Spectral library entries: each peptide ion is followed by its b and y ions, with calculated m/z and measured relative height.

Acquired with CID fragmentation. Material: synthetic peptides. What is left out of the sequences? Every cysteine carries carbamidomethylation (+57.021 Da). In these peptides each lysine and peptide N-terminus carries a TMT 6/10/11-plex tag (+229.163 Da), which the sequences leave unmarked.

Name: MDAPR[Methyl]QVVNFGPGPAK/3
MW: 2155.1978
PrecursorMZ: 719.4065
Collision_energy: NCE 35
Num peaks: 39
272.686 8 y3++
301.197 2 y4++
349.724 13 y5++
361.211 6 b1
376.276 12 y1
378.234 5 y6++
407.726 4 b5++
447.313 6 y2
451.768 1 y7++
471.755 3 b6++
476.238 47 b2
521.289 4 b7++
544.366 20 y3
547.275 8 b3
558.324 2 y9++
570.823 4 b8++
601.387 15 y4
627.845 19 b9++
644.328 2 b4
698.440 50 y5
701.379 20 b10++
729.890 18 b11++
755.461 23 y6
756.946 14 y12++
778.416 4 b12++
805.472 8 y13++
806.927 10 b13++
814.444 1 b5
840.991 100 y14++
855.453 1 b14++
890.972 10 b15++
898.504 12 y15++
902.530 8 y7
1016.573 6 y8
1115.641 2 y9
1140.640 2 b8
1254.683 2 b9
1401.751 2 b10
1458.772 3 b11

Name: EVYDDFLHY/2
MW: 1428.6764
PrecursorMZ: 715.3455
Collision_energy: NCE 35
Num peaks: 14
319.140 25 y2
359.213 2 b1
432.224 3 y3
458.281 2 b2
579.293 13 y4
621.345 2 b3
624.809 83 b8++
694.320 10 y5
736.371 20 b4
851.398 33 b5
972.410 1 y7
998.467 26 b6
1071.478 1 y8
1111.551 100 b7

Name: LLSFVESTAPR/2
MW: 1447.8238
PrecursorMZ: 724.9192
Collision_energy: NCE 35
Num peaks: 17
272.172 8 y2
343.254 58 b1
444.257 4 y4
456.338 41 b2
531.289 100 y5
543.370 26 b3
660.331 21 y6
690.439 31 b4
759.400 21 y7
789.507 37 b5
906.468 27 y8
918.550 77 b6
993.500 77 y9
1005.582 9 b7
1106.584 89 y10
1177.667 16 b9
1274.719 4 b10

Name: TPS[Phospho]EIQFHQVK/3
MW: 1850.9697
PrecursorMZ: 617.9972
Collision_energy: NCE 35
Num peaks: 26
188.642 1 y1++
302.205 4 y3++
331.218 20 b1
370.734 34 y4++
376.276 59 y1
428.271 3 b2
444.269 23 y5++
475.344 50 y2
508.298 19 y6++
564.840 36 y7++
595.269 43 b3
603.403 100 y3
625.294 5 b8++
629.361 19 y8++
689.324 44 b9++
712.860 35 y9++
724.312 8 b4
738.858 25 b10++
740.462 21 y4
761.387 17 y10++
837.396 14 b5
887.530 5 y5
965.454 7 b6
1015.589 10 y6
1112.523 5 b7
1249.582 1 b8